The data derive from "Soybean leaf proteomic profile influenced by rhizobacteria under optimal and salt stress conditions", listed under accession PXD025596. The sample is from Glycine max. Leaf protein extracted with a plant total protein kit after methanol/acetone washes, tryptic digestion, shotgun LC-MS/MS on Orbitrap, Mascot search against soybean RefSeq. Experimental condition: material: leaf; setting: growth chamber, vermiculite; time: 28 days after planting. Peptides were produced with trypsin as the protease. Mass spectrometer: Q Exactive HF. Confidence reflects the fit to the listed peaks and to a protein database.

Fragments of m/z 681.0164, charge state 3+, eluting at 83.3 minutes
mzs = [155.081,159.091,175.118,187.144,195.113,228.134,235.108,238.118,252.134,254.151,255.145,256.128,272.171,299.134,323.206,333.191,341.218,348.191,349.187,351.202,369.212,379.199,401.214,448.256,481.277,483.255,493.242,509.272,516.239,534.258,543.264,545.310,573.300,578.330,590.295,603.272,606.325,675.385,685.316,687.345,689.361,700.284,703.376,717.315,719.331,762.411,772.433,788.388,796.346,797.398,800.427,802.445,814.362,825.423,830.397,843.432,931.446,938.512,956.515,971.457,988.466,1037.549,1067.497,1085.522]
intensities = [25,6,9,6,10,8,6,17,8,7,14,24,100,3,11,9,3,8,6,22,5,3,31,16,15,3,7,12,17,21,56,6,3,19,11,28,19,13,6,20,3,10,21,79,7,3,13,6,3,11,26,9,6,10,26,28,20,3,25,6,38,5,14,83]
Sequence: VGPPPPPSGGLPGTLNSDEPR
Est. probability: 0.99
Molecular formula: C89H141N25O30
Monoisotopic mass: 2040.0276 Da
Mass error: -0.1 ppm
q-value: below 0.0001
Protein match: 16 kDa subunit of oxygen evolving system of photosystem II (LOC100499794, C6SWP9)
Position in protein: 91-111
Taxon: Glycine max
Precursor neutral mass: 2040.027 Da
Residues the ladder does not order: V1-P3, P7-G10
Peak labels: [(155.081, "internal GP"), (175.118, "y1"), (195.113, "internal PP"), (228.134, "internal LN"), (238.118, "internal PGT-H2O"), (252.134, "internal GPP"), (254.151, "b3"), (255.145, "y2-NH3"), (256.128, "internal PGT"), (272.171, "y2"), (299.134, "internal PSGG"), (323.206, "a4"), (333.191, "b4-H2O"), (349.187, "internal GPPP"), (351.202, "b4"), (369.212, "internal LPGT"), (379.199, "internal PPPS"), (401.214, "y3"), (448.256, "b5"), (483.255, "internal PGTLN"), (493.242, "internal PPPSGG"), (509.272, "internal PPSGGL"), (516.239, "y4"), (534.258, "y10-H2O++"), (543.264, "y10++"), (545.310, "b6"), (573.300, "internal PPPPPS"), (603.272, "y5"), (700.284, "y6-NH3"), (717.315, "y6"), (788.388, "y16-H2O++"), (797.398, "y16++"), (825.423, "b10-H2O"), (830.397, "y7"), (843.432, "b10"), (931.446, "y8"), (938.512, "b11-H2O"), (956.515, "b11"), (988.466, "y9"), (1085.522, "y10")]